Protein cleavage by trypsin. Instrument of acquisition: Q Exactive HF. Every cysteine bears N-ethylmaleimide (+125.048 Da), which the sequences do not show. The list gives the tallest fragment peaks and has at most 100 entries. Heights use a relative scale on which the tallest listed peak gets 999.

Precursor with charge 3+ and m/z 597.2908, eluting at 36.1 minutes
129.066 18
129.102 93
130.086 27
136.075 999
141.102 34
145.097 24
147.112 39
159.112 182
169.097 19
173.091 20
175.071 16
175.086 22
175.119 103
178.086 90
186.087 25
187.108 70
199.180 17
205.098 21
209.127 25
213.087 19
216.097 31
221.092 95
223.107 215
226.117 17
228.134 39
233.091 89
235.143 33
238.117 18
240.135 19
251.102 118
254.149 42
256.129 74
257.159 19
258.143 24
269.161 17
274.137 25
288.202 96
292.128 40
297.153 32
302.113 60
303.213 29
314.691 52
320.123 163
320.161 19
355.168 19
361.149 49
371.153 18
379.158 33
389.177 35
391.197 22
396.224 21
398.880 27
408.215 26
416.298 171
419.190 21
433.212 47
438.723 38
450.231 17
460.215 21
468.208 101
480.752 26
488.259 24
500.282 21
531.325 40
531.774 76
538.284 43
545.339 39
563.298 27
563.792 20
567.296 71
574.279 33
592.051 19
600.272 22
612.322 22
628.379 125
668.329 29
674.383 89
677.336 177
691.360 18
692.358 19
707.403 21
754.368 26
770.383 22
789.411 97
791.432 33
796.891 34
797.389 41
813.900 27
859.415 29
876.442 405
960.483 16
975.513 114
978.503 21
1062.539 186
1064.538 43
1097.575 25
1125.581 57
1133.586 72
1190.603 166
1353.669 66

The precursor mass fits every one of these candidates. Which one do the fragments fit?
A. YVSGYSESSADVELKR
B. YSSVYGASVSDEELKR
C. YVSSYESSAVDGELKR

Answer: B
Totals of matched b and y ions: 7 for A, 21 for B and 9 for C.

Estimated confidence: 99%
Fragment matches:
- GA internal, 129.066
- immonium Y, 136.075
- SV-CO internal, 159.112
- SV-H2O internal, 169.097
- SS internal, 175.071
- y(1), 175.119
- SV internal, 187.108
- GAS internal, 216.097
- YG internal, 221.092
- a(2), 223.107
- b(2)-H2O, 233.091
- ASV-H2O internal, 240.135
- b(2), 251.102
- SSV-H2O internal, 256.129
- ASV internal, 258.143
- SSV internal, 274.137
- YGA internal, 292.128
- y(2), 303.213
- b(3)-H2O, 320.123
- VYG internal, 320.161
- YGAS internal, 379.158
- VYGA internal, 391.197
- y(3), 416.298
- b(4)-H2O, 419.190
- y(7)++, 438.723
- y(8)++, 488.259
- y(9)++, 531.774
- y(4), 545.339
- y(10)++, 567.296
- b(5), 600.272
- y(12)-H2O++, 668.329
- y(5), 674.383
- y(12)++, 677.336
- y(14)++, 770.383
- y(6), 789.411
- y(15)++, 813.900
- y(7)-NH3, 859.415
- y(7), 876.442
- y(8), 975.513
- y(9), 1062.539
- y(10), 1133.586
- y(11), 1190.603
- y(12), 1353.669